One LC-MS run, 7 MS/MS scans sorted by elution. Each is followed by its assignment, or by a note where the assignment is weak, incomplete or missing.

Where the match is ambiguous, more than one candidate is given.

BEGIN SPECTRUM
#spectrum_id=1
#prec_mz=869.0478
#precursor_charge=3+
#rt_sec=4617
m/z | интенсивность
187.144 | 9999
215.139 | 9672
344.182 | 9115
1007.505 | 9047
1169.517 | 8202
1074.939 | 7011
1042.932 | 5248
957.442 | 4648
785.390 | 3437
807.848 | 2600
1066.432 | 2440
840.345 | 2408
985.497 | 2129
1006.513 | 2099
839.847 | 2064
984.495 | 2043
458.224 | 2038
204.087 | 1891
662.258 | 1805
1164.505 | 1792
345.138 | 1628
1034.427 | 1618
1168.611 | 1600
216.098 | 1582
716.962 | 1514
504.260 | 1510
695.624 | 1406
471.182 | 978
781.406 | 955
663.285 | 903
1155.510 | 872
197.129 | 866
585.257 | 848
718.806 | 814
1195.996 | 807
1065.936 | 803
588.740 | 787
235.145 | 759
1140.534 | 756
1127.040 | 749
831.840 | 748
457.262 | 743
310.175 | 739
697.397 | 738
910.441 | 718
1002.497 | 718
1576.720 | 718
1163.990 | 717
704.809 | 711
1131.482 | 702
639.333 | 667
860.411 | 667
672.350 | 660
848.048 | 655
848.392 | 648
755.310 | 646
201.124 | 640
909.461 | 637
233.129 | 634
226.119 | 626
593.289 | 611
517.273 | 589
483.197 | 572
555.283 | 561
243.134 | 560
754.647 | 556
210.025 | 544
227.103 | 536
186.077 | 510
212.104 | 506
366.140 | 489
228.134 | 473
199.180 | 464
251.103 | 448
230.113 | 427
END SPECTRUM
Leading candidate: TLEIPGNSDPNM(+15.99)IPDGDFNSYVR, carrying a potassium ion in place of a proton (+37.956 Da) at an undetermined site (prob. 35%); alternatively TLEIP(+15.99)GNSDPNMIPDGDFNSYVR with a potassium ion in place of a proton (+37.956 Da) (unlocalised) (prob. 5%)
The fragments leave the site open.
Annotation (best match): y6 = 785.39; y8 +GD = 957.44; y10 +PD = 1169.52; y10^2 = 585.26; y19^2 = 1074.94; y20^2 +I = 1131.48; y21^2 +E = 1196.00; b2 +TL = 215.14; b3 +E = 344.18; b4 +I = 457.26; y19-CH4SO^2 = 1042.93; y19-H2O^2 = 1065.94; y19-NH3^2 = 1066.43; b2-H2O = 197.13; a2 = 187.14; int(PN) = 212.10; int(LE) = 243.13; int(SY) = 251.10

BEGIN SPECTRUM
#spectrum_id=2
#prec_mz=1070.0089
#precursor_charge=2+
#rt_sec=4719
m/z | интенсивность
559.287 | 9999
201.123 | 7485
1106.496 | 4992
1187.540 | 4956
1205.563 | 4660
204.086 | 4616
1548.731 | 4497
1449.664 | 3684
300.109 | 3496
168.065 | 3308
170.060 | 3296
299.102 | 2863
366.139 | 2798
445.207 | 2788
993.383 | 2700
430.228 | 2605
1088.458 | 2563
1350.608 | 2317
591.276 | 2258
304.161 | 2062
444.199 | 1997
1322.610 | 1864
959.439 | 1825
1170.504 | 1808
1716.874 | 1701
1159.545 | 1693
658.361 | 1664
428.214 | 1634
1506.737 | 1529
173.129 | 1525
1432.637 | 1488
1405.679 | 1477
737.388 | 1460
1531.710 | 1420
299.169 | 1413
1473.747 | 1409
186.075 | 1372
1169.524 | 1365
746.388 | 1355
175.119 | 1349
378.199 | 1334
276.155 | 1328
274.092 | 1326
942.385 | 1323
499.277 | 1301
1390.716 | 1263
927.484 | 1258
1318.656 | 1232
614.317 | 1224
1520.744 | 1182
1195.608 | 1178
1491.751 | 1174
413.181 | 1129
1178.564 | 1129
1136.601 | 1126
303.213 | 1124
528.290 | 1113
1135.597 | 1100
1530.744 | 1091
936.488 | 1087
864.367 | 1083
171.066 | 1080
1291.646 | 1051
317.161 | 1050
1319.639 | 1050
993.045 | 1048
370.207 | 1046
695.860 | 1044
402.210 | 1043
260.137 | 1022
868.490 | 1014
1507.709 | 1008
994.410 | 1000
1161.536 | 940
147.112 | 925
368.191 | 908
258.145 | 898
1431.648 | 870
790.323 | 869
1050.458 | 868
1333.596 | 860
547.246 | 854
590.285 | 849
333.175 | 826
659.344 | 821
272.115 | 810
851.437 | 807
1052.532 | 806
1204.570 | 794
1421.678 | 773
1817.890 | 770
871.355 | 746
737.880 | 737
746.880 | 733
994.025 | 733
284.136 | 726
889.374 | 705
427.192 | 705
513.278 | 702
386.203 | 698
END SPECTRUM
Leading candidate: unassigned

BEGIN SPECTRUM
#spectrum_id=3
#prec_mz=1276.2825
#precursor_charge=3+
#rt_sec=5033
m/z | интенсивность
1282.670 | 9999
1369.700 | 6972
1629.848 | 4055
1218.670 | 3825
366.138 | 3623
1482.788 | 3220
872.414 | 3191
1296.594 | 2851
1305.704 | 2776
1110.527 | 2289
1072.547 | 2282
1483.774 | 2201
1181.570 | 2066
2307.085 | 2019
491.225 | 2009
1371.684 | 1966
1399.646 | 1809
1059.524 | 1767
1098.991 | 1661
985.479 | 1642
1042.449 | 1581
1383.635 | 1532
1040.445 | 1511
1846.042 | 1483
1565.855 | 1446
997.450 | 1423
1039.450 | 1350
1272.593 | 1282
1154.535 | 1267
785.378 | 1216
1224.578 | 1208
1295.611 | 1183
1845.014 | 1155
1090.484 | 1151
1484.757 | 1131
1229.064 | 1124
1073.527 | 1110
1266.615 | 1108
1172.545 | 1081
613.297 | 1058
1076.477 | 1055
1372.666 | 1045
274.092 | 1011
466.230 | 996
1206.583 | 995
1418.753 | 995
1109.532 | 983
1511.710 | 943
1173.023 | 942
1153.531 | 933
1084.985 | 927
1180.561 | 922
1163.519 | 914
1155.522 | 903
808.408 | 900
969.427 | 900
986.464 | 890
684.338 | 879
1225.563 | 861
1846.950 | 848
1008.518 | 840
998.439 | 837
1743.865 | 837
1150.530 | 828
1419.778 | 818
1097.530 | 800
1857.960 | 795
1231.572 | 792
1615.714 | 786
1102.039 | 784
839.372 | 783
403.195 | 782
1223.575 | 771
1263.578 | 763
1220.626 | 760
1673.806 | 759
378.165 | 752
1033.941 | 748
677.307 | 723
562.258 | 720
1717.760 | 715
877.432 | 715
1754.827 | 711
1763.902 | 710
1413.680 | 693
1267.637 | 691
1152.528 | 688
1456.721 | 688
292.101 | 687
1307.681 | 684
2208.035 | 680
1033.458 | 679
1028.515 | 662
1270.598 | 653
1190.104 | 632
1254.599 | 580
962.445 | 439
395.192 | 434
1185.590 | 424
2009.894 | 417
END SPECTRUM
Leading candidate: FATTFYQ(+0.98)HLADSKNDNDNIFLSPLSISTAFAM(+15.99)TK with an M+1 precursor (prob. 90%)
Annotation: y3 +M(+15.99)TK = 395.19; y4 +A = 466.23; y5 +F = 613.30; y6 +A = 684.34; y7 +T = 785.38; y8 +S = 872.41; y10 +SI = 1072.55; y12 +PL = 1282.67; y13 +S = 1369.70; y14 +L = 1482.79; y15 +F = 1629.85; b8 = 997.45; b9 +L = 1110.53; b10 +A = 1181.57; b11 +D = 1296.59; b12 +S = 1383.64; b13 +K = 1511.71; b18^2 = 1042.45; b19^2 +I = 1098.99; b20^2 +F = 1172.55; b21^2 +L = 1229.06; b22^2 +S = 1272.59; y3-NH3 = 378.17; y12-CH4SO = 1218.67; y13-CH4SO = 1305.70; y15-CH4SO = 1565.86; b4-H2O = 403.20; b18-H2O^2 = 1033.46; b18-NH3^2 = 1033.94; b19-NH3^2 = 1090.48; b20-H2O^2 = 1163.52; b22-H2O^2 = 1263.58

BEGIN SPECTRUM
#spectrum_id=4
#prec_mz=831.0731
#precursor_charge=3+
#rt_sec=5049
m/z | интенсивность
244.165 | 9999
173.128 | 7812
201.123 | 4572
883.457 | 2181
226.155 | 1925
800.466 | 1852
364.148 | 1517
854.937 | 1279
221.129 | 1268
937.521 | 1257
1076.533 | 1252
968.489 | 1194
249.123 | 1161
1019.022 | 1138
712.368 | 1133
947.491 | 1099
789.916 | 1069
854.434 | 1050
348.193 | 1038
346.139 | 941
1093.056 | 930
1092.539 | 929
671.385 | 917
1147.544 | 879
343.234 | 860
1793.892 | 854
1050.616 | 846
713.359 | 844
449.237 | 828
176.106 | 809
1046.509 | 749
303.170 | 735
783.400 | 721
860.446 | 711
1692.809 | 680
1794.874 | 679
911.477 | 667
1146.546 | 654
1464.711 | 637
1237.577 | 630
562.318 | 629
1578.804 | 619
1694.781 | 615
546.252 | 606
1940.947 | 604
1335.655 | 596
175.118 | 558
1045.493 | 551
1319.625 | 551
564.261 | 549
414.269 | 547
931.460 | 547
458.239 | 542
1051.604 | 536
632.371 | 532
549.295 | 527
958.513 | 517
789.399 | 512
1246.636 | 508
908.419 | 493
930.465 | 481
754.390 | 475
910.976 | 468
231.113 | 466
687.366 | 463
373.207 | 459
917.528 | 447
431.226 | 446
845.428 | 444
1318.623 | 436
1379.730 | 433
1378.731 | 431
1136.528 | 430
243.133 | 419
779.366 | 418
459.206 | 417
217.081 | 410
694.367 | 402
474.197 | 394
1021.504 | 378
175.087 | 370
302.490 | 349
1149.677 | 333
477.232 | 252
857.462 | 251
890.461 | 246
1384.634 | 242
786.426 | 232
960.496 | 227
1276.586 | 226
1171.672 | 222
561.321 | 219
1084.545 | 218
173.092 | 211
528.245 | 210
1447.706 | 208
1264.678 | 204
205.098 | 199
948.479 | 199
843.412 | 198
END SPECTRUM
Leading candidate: SLFTDLEAENDVLH(+15.99)C(+57.02)VAFAVPK (prob. 35%)
Annotation: y2 +PK = 244.17; y3 +V = 343.23; y4 +A = 414.27; y6 +AF = 632.37; y15^2 = 843.41; b2 +SL = 201.12; b3 +F = 348.19; b4 +T = 449.24; b5 +D = 564.26; b13 = 1447.71; y2-H2O = 226.16; b4-H2O = 431.23; b5-H2O = 546.25; a2 = 173.13; int(FTD-H2O) = 346.14; int(FTD) = 364.15; int(TDLE) = 459.21; int(LFTD) = 477.23

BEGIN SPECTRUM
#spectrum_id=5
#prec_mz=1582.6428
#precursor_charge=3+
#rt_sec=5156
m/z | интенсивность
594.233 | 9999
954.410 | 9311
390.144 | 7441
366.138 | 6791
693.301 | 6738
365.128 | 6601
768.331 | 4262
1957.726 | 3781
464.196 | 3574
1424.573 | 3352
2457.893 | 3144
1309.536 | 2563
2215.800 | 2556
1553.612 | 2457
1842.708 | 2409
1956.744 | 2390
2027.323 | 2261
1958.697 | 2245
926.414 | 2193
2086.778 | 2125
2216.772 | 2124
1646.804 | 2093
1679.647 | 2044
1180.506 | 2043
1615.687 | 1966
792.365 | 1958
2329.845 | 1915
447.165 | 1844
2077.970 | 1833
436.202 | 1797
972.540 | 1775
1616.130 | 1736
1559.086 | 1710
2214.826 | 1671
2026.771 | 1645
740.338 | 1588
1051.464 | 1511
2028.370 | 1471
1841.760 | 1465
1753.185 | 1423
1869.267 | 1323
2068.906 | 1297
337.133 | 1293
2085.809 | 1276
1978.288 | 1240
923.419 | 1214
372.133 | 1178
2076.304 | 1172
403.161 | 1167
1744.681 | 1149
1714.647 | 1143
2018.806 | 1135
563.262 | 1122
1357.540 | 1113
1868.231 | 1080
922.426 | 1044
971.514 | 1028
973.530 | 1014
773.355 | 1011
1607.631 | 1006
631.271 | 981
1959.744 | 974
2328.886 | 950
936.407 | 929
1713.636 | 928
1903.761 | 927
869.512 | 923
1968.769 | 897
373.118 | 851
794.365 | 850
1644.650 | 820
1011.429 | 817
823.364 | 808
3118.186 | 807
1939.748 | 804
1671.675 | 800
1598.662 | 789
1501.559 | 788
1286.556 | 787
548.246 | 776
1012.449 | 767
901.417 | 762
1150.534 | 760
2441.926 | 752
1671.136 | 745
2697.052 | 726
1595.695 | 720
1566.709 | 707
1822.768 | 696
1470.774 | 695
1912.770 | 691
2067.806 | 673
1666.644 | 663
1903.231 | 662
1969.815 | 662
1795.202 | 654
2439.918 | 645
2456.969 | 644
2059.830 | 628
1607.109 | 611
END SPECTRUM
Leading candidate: DTWVEHWPEEDEC(+57.02)Q(+0.98)DEENQKQC(+57.02)QDLGAFTESMVVFGC(+57.02)PN with an M+1 precursor (prob. 90%)
Annotation: y3 +C(+57.02)PN = 390.14; y4 +G = 447.17; y5 +F = 594.23; y6 +V = 693.30; y7 +V = 792.37; y8 +M = 923.42; b3 +DTW = 403.16; b5 +VE = 631.27; b6 +H = 768.33; b7 +W = 954.41; b8 +P = 1051.46; b9 +E = 1180.51; b10 +E = 1309.54; b11 +D = 1424.57; b12 +E = 1553.61; b13 +C(+57.02) = 1713.64; b14 +Q(+0.98) = 1842.71; b15 +D = 1957.73; b16 +E = 2086.78; b17 +E = 2215.80; b18 +N = 2329.85; b19 +Q = 2457.89; b21^2 +KQ = 1357.54; b23^2 +C(+57.02)Q = 1501.56; b24^2 +D = 1559.09; b27^2 +LGA = 1679.65; b28^2 +F = 1753.19; b30^2 +TE = 1868.23; y3-H2O = 372.13; y3-NH3 = 373.12; b7-H2O = 936.41; b19-H2O = 2439.92; b21-NH3 = 2697.05; b25-NH3^2 = 1607.11; b27-NH3^2 = 1671.14; b28-NH3^2 = 1744.68; b29-NH3^2 = 1795.20; b31-NH3^2 = 1903.23; b32-NH3^2 = 1968.77; b34-NH3^2 = 2067.81; a6 = 740.34; a7 = 926.41; int(FGC(+57.02)) = 365.13; int(VFGC(+57.02)) = 464.20; b13+i = 1714.65

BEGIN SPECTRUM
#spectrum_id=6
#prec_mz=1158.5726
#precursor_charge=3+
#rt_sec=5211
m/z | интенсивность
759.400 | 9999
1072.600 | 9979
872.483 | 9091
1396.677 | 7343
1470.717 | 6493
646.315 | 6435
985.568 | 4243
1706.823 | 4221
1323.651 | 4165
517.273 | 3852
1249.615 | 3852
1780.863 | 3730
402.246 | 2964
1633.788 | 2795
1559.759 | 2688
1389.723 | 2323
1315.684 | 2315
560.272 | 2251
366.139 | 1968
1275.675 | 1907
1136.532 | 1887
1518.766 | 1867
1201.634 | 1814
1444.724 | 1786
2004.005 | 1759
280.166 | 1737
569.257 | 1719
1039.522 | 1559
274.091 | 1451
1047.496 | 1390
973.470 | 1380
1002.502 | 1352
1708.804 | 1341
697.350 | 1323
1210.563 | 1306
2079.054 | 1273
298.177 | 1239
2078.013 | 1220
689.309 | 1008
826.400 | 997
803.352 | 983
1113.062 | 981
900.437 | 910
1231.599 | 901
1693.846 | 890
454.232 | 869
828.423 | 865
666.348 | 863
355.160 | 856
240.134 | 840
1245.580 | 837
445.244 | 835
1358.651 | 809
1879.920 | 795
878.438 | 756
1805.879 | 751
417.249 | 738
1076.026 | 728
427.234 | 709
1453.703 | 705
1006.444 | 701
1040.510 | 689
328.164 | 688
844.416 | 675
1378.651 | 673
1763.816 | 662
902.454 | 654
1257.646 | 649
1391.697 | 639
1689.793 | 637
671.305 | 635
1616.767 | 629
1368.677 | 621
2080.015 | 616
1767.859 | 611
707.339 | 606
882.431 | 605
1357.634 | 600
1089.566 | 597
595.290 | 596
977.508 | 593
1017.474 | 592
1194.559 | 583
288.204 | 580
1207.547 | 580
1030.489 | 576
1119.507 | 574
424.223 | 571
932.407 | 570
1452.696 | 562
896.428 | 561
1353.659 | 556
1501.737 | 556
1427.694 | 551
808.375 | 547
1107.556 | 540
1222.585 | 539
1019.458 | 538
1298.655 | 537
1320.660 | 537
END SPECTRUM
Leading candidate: QKDVDKE(+57.02)FYLFPTVFDENESLLLEDNIR (prob. 45%); alternatively QKDVDK(+57.02)EFYLFPTVFDENESLLLEDNIR (prob. 25%)
The fragments leave the site open.
Annotation (best match): y2 +IR = 288.20; y3 +N = 402.25; y4 +D = 517.27; y5 +E = 646.32; y6 +L = 759.40; y7 +L = 872.48; y8 +L = 985.57; y9 +S = 1072.60; y10 +E = 1201.63; y11 +N = 1315.68; y12 +E = 1444.72; y13 +D = 1559.76; y14 +F = 1706.82; y15 +V = 1805.88; y17 +PT = 2004.01; y17^2 = 1002.50; y18^2 +F = 1076.03; b7 = 900.44; b8 +F = 1047.50; b9 +Y = 1210.56; b10 +L = 1323.65; b11 +F = 1470.72; y11-NH3 = 1298.66; y12-NH3 = 1427.69; y14-NH3 = 1689.79; b2-NH3 = 240.13; b3-NH3 = 355.16; b4-NH3 = 454.23; b5-NH3 = 569.26; b6-NH3 = 697.35; b7-H2O = 882.43; b8-NH3 = 1030.49; b11-H2O = 1452.70; b11-NH3 = 1453.70; b13-NH3^2 = 826.40; int(PTV-H2O) = 280.17; int(PTV) = 298.18; int(FYL) = 424.22; int(FPTV) = 445.24; int(PTVFD) = 560.27; int(PTVFDE) = 689.31

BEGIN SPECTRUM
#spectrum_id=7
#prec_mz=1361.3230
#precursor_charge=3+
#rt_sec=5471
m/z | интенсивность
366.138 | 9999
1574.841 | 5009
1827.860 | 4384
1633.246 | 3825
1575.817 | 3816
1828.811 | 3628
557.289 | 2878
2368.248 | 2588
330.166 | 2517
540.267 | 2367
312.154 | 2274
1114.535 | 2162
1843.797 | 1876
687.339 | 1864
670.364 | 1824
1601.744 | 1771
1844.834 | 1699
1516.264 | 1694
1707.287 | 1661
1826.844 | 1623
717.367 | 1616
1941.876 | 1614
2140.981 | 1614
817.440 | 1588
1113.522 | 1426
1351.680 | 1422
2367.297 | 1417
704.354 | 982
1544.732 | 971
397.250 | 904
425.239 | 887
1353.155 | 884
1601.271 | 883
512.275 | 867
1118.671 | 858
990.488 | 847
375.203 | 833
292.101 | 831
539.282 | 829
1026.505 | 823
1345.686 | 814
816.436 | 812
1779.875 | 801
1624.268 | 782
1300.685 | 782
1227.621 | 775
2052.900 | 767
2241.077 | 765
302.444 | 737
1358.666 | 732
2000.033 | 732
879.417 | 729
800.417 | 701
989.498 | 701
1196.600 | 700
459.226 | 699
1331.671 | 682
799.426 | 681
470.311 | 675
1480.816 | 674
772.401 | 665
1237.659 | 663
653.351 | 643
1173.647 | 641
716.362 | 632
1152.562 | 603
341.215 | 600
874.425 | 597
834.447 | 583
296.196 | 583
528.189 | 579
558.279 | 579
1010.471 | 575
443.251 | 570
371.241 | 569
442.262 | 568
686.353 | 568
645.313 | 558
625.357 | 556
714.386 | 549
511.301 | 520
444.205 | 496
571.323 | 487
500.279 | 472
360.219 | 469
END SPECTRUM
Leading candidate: IDTINLFPATLFDAYM(+15.99)VAQNPGEWMLSC(+57.02)QNLN(+0.98)HLK (prob. 65%); alternatively IDTINLFPATLFDAYM(+15.99)VAQNPGEWMLSC(+57.02)Q(+0.98)NLNHLK (prob. 10%); alternatively IDTINLFPATLFDAYM(+15.99)VAQNPGEWMLSC(+57.02)QN(+0.98)LNHLK (prob. 10%)
The fragments leave the site open.
Annotation (best match): y3 +HLK = 397.25; y4 +N(+0.98) = 512.28; y5 +L = 625.36; y9 = 1114.54; y10 +L = 1227.62; y11 +M = 1358.67; y12 +W = 1544.73; y15 +PGE = 1827.86; y16 +N = 1941.88; y18 +AQ = 2140.98; y28^2 = 1633.25; b3 +IDT = 330.17; b4 +I = 443.25; b5 +N = 557.29; b6 +L = 670.36; b7 +F = 817.44; y8-NH3 = 1010.47; y17-NH3 = 2052.90; y28-H2O^2 = 1624.27; b3-H2O = 312.15; b4-H2O = 425.24; b5-H2O = 539.28; b5-NH3 = 540.27; b6-NH3 = 653.35; b7-H2O = 799.43; b7-NH3 = 800.42; int(INL) = 341.22; int(NLF) = 375.20; int(TINL) = 442.26; int(DTIN) = 444.21

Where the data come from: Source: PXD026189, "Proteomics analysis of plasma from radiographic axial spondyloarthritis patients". Organism: Homo sapiens. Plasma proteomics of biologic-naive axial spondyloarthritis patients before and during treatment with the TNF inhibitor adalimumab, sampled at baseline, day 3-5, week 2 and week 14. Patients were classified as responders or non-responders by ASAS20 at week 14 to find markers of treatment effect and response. Plasma depleted of six abundant proteins (Hu6 affinity cartridge), short SDS-PAGE migration, single band excised, trypsin digestion, label-free LC-MS/MS on Q Exactive HF. Experimental condition: material: depleted plasma; treatment: adalimumab; clinical group: axial spondyloarthritis, non-responder. Proteins were digested with trypsin. Acquired on Q Exactive HF.